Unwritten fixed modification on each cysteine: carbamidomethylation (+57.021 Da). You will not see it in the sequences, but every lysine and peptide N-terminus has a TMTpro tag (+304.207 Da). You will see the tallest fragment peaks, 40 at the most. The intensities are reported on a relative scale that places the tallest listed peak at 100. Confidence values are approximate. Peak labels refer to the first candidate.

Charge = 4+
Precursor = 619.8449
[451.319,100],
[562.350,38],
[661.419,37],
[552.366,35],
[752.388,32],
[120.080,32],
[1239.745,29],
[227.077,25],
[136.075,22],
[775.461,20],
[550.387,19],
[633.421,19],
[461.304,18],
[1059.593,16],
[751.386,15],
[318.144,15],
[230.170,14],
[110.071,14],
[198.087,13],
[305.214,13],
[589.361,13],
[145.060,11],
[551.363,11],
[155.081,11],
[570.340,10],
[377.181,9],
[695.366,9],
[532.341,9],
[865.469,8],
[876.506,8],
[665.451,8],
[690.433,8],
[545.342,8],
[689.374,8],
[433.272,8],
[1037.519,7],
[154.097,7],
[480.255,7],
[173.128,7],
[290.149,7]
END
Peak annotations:
451.319 → y1+
562.350 → b3+
661.419 → b4+
136.075 → immonium Y
775.461 → b5+
550.387 → y2+
633.421 → a4+
461.304 → b2+
318.144 → int(PGY)
305.214 → whole tag
876.506 → b6+
Candidate peptides:
* GVTVNTVSPGYIATDM[+15.9949]VK - 0.90
Modified residues: oxidation on M16
Monoisotopic mass: 2475.3540 Da
Explained intensity: 44%
Bond coverage: 7 of 17
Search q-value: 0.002
Observed mass: 2475.350 Da
Order not shown by the fragments: G1-V2, V7-M16

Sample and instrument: For digestion, trypsin was used. Measurements were performed with Orbitrap Exploris 480 as the instrument. Multiply charged fragments may be listed at their singly charged m/z, since the data were charge-deconvoluted.